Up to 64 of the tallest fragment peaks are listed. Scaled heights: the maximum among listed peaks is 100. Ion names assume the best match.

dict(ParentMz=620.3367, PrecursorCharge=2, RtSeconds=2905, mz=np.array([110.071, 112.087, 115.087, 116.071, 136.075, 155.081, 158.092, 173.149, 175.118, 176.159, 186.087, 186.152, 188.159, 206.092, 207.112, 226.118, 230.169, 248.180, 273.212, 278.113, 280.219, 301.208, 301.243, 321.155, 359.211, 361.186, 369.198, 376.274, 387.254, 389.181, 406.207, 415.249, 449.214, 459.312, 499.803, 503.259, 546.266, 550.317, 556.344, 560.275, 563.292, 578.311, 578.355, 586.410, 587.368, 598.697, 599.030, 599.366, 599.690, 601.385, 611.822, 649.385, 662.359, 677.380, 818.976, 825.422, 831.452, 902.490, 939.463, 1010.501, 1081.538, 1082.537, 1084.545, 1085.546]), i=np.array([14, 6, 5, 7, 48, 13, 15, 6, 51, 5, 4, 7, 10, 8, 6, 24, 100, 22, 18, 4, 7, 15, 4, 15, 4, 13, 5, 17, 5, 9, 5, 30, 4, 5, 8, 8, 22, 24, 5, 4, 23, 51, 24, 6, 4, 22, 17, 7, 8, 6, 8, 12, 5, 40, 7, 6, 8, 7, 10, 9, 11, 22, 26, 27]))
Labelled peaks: 112.087: immonium R-NH3 | 136.075: immonium Y | 155.081: PG internal | 158.092: y1-NH3 | 175.118: y1 | 226.118: PGA internal | 230.169: cleaved tag | 273.212: a1 | 278.113: NY internal | 301.208: b1 | 321.155: y2-NH3 | 387.254: a2 | 389.181: PGAY internal | 415.249: b2 | 449.214: y4-NH3 | 546.266: y5-NH3 | 550.317: a3 | 563.292: y5 | 578.311: b3 | 611.822: precursor-NH3^2+ | 649.385: a4 | 662.359: y6 | 677.380: b4 | 825.422: y7 | 831.452: b6 | 902.490: b7 | 939.463: y8
ID: [TMT6plex]-ANYVPGAYR, firm, 99%
Formula: C54[13C]4H87N14[15N]O15
Mass error: -1.8 ppm
Matched intensity: 61%
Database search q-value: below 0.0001
Species: Mus musculus
Measured neutral mass: 1238.659 Da
Order taken from the database: P5-G6

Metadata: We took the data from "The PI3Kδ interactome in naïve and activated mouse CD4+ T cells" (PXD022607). This one is from Mus musculus. Experimental condition: material: CD4+ T cell blasts; extract: streptavidin affinity purification; mixed: p110δ-AviTag vs control pull-down, unstimulated vs TCR-stimulated. enzyme=trypsin. Acquisition: HCD on Q Exactive Plus.